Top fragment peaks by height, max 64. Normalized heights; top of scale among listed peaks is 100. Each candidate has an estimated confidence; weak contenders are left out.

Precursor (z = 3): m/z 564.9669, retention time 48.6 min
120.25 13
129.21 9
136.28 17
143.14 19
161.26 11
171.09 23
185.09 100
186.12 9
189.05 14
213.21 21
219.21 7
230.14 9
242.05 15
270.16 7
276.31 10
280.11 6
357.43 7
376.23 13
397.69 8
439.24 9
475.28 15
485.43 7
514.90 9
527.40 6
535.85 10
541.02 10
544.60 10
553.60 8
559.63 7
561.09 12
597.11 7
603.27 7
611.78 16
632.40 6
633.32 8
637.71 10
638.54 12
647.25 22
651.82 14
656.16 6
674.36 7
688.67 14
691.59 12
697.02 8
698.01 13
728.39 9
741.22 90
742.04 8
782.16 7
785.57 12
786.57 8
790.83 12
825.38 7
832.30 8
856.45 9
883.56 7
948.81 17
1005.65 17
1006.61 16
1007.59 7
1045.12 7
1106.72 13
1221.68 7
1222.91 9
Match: LVSTADTGYFYVTKK
Posterior probability: 99%
Alternative assignments: none in contention
Elemental formula: C79H121N17O24; Mass error: +1.1 ppm; Matched intensity: 50%; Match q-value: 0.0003; Observed mass: 1691.879 Da; Order taken from the database: S3-T4, Y11-V12, T13-K15
Assigned peaks: 185.09 is a2 | 741.22 is y13++ | 647.25 is y11++ | 213.21 is b2 | 948.81 is y7 | 136.28 is Imm-Y | 1005.65 is y8 | 611.78 is y10++ | 688.67 is y12-H2O++ or b7 | 189.05 is y3++ | 1106.72 is y9 | 376.23 is y3 | 120.25 is Imm-F | 790.83 is y14++ | 638.54 is y5 | 785.57 is y6 | 129.21 is y1-H2O | 1221.68 is y10 | 527.40 is y14+++

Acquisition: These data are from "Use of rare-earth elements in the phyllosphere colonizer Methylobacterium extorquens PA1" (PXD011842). Species sampled: Methylorubrum extorquens PA1. Conditions of this sample: strain: PA1; material: bacterial cells. Peptides were generated by digestion with trypsin. Spectra from Orbitrap Fusion, fragmentation method HCD. The fragment scans are low resolution (about ±0.5 m/z).